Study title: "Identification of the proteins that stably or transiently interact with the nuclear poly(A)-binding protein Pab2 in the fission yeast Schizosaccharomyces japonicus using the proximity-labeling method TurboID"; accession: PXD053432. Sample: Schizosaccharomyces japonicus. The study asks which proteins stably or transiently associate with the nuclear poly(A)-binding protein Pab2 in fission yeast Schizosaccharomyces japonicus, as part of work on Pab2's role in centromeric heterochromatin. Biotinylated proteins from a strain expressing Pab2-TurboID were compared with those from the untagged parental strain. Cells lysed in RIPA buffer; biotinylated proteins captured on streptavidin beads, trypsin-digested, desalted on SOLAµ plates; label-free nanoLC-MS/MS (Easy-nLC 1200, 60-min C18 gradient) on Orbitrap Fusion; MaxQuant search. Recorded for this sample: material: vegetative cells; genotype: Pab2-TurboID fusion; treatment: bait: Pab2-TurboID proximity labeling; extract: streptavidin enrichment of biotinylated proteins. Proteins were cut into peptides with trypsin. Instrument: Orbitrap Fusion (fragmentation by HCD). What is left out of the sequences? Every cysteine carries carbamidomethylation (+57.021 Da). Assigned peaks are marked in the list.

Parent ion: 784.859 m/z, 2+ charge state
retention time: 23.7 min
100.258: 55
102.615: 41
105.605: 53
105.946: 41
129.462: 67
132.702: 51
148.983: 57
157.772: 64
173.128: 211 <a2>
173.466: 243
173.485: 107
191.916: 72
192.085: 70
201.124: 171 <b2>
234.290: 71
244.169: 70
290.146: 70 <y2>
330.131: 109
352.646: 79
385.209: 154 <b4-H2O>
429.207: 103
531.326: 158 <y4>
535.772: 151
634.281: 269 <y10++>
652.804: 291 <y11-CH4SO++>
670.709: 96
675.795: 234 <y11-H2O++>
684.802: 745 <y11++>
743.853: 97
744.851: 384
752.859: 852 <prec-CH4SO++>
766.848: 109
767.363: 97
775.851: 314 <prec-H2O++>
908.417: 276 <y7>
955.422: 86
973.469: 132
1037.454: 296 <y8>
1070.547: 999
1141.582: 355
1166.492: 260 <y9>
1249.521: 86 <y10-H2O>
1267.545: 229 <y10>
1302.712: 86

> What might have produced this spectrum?
#1 SLTTEEM[Oxidation]DDLKDR (firm)